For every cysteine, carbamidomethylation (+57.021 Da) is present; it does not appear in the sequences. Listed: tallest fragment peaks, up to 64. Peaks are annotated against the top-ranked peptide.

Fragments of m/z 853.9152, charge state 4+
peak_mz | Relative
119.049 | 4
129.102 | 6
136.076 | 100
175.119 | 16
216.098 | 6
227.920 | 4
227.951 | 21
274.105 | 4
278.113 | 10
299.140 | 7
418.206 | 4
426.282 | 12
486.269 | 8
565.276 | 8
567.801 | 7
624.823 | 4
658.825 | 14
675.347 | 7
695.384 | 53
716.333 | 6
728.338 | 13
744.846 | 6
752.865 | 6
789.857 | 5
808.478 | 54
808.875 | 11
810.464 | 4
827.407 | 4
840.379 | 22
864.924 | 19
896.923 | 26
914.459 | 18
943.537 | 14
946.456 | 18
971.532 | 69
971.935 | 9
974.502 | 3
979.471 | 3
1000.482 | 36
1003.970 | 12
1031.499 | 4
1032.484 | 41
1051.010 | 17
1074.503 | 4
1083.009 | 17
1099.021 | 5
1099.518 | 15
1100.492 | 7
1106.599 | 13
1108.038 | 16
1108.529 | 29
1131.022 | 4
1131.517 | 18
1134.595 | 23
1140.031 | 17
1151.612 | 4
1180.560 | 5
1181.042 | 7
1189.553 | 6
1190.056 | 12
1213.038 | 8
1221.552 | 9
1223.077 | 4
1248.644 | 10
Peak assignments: y(1) +R (175.119) | y(3) +QD (418.206) | y(4) +F (565.276) | y(5) +Y (728.338) | y(6) +V (827.407) | y(8) +GF (1031.499) | y(10)²⁺ +RE (658.825) | y(11)²⁺ +D (716.333) | y(12)²⁺ +M[+15.9949] (789.857) | y(13)²⁺ +T (840.379) | y(14)²⁺ +L (896.923) | y(15)²⁺ +V (946.456) | y(16)²⁺ +D (1003.970) | y(17)²⁺ +G (1032.484) | y(18)²⁺ +T (1083.009) | y(19)²⁺ +N (1140.031) | y(20)²⁺ +Y (1221.552) | b(4) (426.282) | b(7) +PGD (695.384) | b(8) +I (808.478) | b(9) +Y (971.532) | b(9)²⁺ (486.269) | b(10) +Y (1134.595) | b(10)²⁺ (567.801) | b(11) +N (1248.644) | b(11)²⁺ (624.823) | b(12)²⁺ +T (675.347) | y(14)-CH4SO²⁺ (864.924) | y(15)-CH4SO²⁺ (914.459) | y(17)-CH4SO²⁺ (1000.482) | y(18)-CH4SO²⁺ (1051.010) | y(19)-H2O²⁺ (1131.022) | y(19)-NH3²⁺ (1131.517) | y(20)-CH4SO²⁺ (1189.553) | y(20)-NH3²⁺ (1213.038) | b(14)-NH3²⁺ (752.865) | a(2) (129.102) | a(9) (943.537) | a(10) (1106.599) | int. NT (216.098) | int. TGD (274.105) | int. YN (278.113) | imm(Y) (136.076) | y(20)-CH4SO²⁺ isotope (1190.056)
Plausible peptides:
  GVLRPGDIYYNTGDVLTM[+15.9949]DREGFVYFQDR [99%]
Modifications: oxidation on M18; Formula: C152H226N40O48S; Theoretical neutral mass: 3411.6194 Da; Bonds covered: 20 of 28; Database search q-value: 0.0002; Source protein: long-chain-fatty-acid--CoA ligase (Slc27a5, G5B3G7); Organism: Heterocephalus glaber; Order not shown by the fragments: G1-R4, P5-D7, R20-E21, G22-F23, Q27-D28

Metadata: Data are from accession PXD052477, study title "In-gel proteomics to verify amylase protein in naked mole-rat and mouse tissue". Species listed for the study: Mus musculus and Heterocephalus glaber. Sample conditions: extract: in-gel tryptic digest. The peptides come from proteins digested with trypsin. Data were collected with HCD fragmentation on Orbitrap Exploris 480.